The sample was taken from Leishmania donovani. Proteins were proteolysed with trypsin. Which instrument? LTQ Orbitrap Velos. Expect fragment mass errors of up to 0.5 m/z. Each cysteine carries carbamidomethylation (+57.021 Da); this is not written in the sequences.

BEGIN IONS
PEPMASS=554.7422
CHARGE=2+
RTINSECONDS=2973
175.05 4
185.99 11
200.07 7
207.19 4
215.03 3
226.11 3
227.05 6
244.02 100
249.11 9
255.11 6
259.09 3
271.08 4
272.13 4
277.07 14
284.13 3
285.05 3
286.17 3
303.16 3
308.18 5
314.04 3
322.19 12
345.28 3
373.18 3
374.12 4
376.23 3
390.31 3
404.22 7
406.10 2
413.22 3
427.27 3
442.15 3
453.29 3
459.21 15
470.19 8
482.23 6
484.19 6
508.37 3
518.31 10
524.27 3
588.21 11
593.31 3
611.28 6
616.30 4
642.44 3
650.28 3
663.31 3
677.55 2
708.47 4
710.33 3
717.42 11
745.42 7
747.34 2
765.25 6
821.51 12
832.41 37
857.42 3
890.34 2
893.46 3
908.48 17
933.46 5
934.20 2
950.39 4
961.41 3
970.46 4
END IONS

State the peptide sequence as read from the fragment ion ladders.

Taking the precursor at m/z 554.7422 with its charge of 2+, we get a neutral mass of 1107.470 Da.

y series from the C-terminal end, starting value H2O + H+ (19.018):
y1 175.05: +156.03 = R
y2 322.19: +147.14 = F
y3 459.21: +137.02 = H
y4 588.21: +129.00 = E
y5 717.42: +129.21 = E
y6 832.41: +114.99 = D
y7 961.41: +129.00 = E
Spacing between the final y ion and MH+: 147.07 = F

b ions read from the N-terminal end; the starting point is a proton (1.007):
b2 277.07: +276.06 = a mass that would fit E + F, or E + M(+15.99), or L/I + Y
b(n) 650.28: +373.21 = residues not identified by this step
Last b -> MH+ - H2O (whole peptide): 440.19 = residues not identified by this step

FEDEEHFR is the matched peptide, and its calculated mass is 1107.462 Da.

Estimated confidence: near certain
Fragment matches: 832.41 -> y6 | 459.21 -> y3 | 277.07 -> b2 | 322.19 -> y2 | 717.42 -> y5 | 588.21 -> y4 | 249.11 -> a2 | 175.05 -> y1 | 374.12 -> b3-H2O | 961.41 -> y7 | 650.28 -> b5 | 259.09 -> b2-H2O